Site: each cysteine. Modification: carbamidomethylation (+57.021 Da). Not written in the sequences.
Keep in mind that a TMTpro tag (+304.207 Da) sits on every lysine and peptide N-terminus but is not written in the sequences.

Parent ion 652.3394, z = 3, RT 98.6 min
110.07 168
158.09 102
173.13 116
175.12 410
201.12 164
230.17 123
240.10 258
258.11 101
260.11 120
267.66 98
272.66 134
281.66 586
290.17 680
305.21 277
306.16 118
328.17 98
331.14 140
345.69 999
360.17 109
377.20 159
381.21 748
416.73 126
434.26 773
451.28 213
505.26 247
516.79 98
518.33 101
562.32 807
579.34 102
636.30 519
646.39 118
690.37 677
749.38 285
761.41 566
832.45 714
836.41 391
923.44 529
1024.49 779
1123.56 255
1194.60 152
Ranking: {"EQQAAVTSSIMQAMR": "confident, 99%"}
Calculated monoisotopic mass: 1953.9937 Da; Matched intensity: 64%; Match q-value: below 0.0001; Protein match: Enhancer of mRNA-decapping protein 4 (EDC4, Q6P2E9); Species: Homo sapiens; Order not shown by the fragments: none
Identified fragments:
158.09,y1-17
173.13,int. VT-28
175.12,y1
201.12,int. VT
260.11,int. MQ
305.21,tag ion
306.16,y2
331.14,int. MQA
360.17,y3-17
377.20,y3
434.26,b1
505.26,y4
562.32,b2
636.30,y5
690.37,b3
749.38,y6
761.41,b4
832.45,b5
836.41,y7
923.44,y8
1024.49,y9
1123.56,y10
1194.60,y11

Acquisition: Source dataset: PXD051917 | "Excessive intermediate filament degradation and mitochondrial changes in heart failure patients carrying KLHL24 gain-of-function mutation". Sample: Homo sapiens. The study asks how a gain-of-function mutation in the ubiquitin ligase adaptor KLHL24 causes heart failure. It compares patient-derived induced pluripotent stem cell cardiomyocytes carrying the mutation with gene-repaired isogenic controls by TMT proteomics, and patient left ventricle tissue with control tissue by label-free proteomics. Protease for the digest: trypsin. Measured on Orbitrap Exploris 480 (HCD).